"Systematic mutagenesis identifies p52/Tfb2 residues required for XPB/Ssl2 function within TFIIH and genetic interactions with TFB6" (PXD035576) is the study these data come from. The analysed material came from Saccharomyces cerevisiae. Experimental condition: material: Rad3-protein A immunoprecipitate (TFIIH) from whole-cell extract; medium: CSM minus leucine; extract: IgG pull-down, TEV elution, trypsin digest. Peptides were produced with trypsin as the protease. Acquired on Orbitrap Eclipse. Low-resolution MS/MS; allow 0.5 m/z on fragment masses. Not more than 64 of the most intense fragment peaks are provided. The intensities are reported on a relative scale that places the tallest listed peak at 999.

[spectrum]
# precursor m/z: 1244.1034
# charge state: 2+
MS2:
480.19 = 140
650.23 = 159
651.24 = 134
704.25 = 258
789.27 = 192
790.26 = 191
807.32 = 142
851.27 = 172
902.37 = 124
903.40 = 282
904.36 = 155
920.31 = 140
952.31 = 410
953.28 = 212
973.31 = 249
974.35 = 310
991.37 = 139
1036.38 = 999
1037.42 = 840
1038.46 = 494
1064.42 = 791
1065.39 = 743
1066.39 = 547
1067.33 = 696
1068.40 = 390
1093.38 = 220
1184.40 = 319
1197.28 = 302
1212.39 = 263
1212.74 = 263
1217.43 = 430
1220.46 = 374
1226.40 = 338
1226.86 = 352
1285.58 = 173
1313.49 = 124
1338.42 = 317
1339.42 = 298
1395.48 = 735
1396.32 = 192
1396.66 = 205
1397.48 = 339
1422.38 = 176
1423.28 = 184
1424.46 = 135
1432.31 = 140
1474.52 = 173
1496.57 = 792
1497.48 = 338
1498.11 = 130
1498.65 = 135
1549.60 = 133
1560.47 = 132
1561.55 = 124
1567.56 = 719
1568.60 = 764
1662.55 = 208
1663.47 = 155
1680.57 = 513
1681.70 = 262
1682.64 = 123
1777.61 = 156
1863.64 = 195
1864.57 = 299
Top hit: YSDLNTLLATGTGIDTFGNTGEAR
Est. probability: 0.90
Modifications: none; Chemical formula: C106H167N29O40; Theoretical neutral mass: 2486.1925 Da; Matched intensity: 50%; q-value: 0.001; Source protein: Epsin-2 (ENT2, Q05785); Location: 439-462; Protein's organism: Saccharomyces cerevisiae; Precursor neutral mass: 2486.192 Da; Stretches of unproven order: Y1-L7, T12-I14, G18-R24
Assignments:
ion	m/z
y(7)	704.25
b(7)-H2O	789.27
b(7)	807.32
y(8)	851.27
b(8)-H2O	902.37
b(8)-NH3	903.40
b(8)-NH3 iso1	904.36
b(8)	920.31
y(9)	952.31
y(9) iso1	953.28
b(9)-H2O	973.31
b(9)-NH3	974.35
b(9)	991.37
a(10)	1064.42
y(10)	1067.33
y(10) iso1	1068.40
y(12)-NH3	1220.46
y(13)	1338.42
y(13) iso1	1339.42
y(14)	1395.48
y(14) iso1	1396.32
y(15)	1496.57
y(15) iso1	1497.48
y(16)-H2O	1549.60
y(16)	1567.56
y(16) iso1	1568.60
y(17)	1680.57
y(17) iso1	1681.70